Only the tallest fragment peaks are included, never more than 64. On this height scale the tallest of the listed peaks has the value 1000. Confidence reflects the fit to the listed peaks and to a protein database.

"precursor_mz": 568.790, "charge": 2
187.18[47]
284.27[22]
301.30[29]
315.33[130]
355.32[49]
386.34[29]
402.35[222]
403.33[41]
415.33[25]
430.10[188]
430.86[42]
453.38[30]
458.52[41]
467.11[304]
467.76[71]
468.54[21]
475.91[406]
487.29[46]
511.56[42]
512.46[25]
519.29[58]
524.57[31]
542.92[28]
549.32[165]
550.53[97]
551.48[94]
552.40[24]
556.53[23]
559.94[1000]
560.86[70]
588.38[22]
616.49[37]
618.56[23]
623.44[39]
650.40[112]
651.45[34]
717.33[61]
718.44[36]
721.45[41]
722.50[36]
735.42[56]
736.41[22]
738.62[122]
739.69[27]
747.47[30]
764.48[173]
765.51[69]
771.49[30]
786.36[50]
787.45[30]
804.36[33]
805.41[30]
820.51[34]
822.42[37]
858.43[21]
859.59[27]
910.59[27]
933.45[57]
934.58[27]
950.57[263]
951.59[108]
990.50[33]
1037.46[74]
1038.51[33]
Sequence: VSWNTFSPAK
Posterior probability: 0.99
Next best: none found
Modifications: none
Molecular formula: C53H77N13O15
Calculated monoisotopic mass: 1135.5662 Da
Explained intensity: 67%
Backbone bonds with an ion: 8 of 9
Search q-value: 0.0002
Fragment assignments:
187.18  b2
315.33  y3
355.32  b3-H2O
402.35  y4
403.33  y4 M+1
467.11  y8-H2O^2
475.91  y8^2
487.29  b4
519.29  y9^2
549.32  y5
559.94  precursor-H2O^2
588.38  b5
650.40  y6
651.45  y6 M+1
717.33  b6-H2O
735.42  b6
736.41  b6 M+1
747.47  y7-NH3
764.48  y7
765.51  y7 M+1
804.36  b7-H2O
822.42  b7
950.57  y8
951.59  y8 M+1
990.50  b9

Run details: The study's record names Bathymodiolus thermophilus and Bathymodiolus azoricus. Sample conditions: material: gill tissue. The digesting enzyme was trypsin. MS2 resolution: low (0.5 m/z tolerance).